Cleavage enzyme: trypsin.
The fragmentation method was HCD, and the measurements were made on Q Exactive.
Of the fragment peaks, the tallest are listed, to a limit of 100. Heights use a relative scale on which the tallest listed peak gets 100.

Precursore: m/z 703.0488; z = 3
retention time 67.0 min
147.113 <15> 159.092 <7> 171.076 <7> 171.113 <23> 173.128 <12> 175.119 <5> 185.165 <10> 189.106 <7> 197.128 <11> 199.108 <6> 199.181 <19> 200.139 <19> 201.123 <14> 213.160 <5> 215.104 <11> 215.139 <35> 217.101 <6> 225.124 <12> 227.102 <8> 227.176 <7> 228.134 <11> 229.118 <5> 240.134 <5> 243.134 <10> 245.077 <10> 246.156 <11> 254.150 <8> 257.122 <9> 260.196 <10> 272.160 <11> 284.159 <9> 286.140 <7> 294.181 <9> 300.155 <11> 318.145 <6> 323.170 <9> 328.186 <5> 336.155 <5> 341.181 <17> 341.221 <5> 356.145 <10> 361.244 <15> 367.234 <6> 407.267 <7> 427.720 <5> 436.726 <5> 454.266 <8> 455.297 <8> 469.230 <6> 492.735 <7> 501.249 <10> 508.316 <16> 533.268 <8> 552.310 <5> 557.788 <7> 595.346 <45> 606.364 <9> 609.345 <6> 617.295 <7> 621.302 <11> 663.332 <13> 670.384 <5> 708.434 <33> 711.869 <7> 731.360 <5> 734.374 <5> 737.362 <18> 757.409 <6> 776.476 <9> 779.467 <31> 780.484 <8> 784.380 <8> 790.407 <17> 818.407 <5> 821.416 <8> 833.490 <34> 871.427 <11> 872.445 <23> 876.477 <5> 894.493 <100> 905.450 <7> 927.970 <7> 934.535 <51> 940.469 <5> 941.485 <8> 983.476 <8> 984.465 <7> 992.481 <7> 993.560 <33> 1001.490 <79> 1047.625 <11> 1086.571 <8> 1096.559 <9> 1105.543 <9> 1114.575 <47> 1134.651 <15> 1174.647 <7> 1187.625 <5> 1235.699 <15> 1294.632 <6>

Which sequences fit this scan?
KVNLNTSDELVDAISFTLK
Estimated probability: 99%

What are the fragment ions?
894.493 → y8
1001.490 → b9
1114.575 → b10
595.346 → y5
215.139 → int TL
708.434 → y6
993.560 → y9
779.467 → y7
872.445 → b8
200.139 → int NL-CO
508.316 → y4
1235.699 → y11
147.113 → y1
361.244 → y3
201.123 → int IS
225.124 → int EL-H2O
173.128 → int IS-CO
197.128 → int TL-H2O
215.104 → int VD
228.134 → int NL
300.155 → int DAI
243.134 → int EL
245.077 → int DE
501.249 → b9++
185.165 → int LV-CO
260.196 → y2
1096.559 → b10-H2O
455.297 → b4
983.476 → b9-H2O
492.735 → b9-NH3++
984.465 → b9-NH3
557.788 → b10++
286.140 → int VDA
318.145 → int SFT-H2O
757.409 → b7
609.345 → y11-H2O++
336.155 → int SFT
876.477 → y8-H2O
213.160 → int LV
670.384 → b6
552.310 → b5-NH3
818.407 → y15-NH3++
436.726 → b8++
328.186 → int LVD
427.720 → b8-H2O++
Further peaks fit a co-eluting peptide: AVTSLTGGIAQLFK/2 at m/z 703.41, with b2 171.113, b3 272.160, y2 294.181, y3 407.267, y5 606.364, y8 833.490, y9 934.535, y10 1047.625, y11 1134.651